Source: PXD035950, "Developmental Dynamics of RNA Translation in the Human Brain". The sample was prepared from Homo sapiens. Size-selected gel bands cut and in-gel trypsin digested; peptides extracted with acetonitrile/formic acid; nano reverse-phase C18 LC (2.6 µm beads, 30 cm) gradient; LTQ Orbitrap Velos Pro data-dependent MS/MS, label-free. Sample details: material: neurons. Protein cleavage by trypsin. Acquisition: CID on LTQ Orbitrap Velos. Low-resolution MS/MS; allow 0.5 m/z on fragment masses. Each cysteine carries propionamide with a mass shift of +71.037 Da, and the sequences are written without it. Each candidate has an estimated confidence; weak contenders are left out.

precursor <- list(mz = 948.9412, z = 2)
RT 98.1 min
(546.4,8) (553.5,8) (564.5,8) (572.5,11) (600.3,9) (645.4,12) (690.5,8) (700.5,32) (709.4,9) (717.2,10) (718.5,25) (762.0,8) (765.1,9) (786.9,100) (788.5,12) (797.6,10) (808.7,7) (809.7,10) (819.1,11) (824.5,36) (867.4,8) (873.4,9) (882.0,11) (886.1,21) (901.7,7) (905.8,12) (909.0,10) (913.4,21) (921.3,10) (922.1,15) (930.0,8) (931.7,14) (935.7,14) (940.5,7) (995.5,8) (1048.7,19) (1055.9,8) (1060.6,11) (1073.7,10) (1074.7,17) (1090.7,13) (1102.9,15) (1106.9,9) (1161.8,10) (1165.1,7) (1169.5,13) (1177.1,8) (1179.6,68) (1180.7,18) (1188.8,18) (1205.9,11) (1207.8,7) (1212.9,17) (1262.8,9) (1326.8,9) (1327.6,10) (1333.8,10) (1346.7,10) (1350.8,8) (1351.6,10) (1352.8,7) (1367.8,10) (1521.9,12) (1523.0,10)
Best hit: VVTVGDFPEEDYGLDEI, probability 0.90
Elemental formula: C85H125N17O32
Share of listed intensity explained: 34%
Protein match: Tubulin-folding cofactor B (TBCB, Q99426)
Species: Homo sapiens
Precursor neutral mass: 1895.868 Da
Specificity: one end was not made by the enzyme
Order not shown by the fragments: V1-D6, P8-E10, G13-L14, D15-I17
Ions assigned: y10 1179.6, y7 824.5, b7-H2O 700.5, b7 718.5, y10 M+1 1180.7, b11 1188.8, b14 1521.9, b12 1351.6, b14 M+1 1523.0, b10 1073.7, b8-H2O 797.6, b12-H2O 1333.8, y11 1326.8, y6 709.4, b6-H2O 553.5, y5 546.4, a7 690.5, b12 M+1 1352.8